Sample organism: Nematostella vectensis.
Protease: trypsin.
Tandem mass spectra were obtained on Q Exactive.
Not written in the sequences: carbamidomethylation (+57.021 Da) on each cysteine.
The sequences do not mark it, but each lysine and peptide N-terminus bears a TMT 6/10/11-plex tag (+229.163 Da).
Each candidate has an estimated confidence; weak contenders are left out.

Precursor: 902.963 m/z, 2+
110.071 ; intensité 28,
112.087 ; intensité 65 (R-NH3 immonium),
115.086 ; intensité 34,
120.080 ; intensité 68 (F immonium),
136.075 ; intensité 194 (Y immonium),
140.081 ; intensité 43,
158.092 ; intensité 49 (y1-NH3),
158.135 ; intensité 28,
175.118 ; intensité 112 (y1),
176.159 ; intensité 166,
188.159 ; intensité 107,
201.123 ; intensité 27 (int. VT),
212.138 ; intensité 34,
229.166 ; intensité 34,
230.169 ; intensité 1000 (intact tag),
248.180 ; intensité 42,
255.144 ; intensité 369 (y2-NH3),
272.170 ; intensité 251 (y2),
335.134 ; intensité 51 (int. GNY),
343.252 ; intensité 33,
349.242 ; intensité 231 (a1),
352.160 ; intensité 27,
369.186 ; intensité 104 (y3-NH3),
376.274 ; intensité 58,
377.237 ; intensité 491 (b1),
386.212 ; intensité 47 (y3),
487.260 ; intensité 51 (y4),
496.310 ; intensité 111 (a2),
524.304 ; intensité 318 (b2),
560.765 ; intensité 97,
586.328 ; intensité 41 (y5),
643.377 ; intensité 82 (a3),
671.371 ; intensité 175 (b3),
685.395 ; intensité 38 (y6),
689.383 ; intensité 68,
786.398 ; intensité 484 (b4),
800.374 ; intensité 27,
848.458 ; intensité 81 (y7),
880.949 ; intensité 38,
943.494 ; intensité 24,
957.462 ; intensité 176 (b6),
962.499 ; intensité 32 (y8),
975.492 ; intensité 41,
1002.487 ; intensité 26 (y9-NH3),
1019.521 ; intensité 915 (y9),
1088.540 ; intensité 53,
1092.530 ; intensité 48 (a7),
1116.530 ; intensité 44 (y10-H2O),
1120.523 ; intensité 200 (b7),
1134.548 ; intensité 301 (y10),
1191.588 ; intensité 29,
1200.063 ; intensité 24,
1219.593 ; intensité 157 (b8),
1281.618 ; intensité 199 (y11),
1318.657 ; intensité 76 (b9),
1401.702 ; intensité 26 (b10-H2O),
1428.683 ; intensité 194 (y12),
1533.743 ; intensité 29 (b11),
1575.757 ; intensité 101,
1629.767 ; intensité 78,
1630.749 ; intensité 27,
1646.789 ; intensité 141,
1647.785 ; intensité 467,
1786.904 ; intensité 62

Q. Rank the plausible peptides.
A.
- FFFN(+0.98)GNYVVTNPR	near certain

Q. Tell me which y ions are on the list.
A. y1, y2, y3, y4, y5, y6, y7, y8, y9, y10, y11 and y12.

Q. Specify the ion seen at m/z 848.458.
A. The signal at m/z 848.458 corresponds to y7, namely the last 7 residues (YVVTNPR), charge 1+.

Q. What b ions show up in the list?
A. b1, b2, b3, b4, b6, b7, b8, b9 and b11.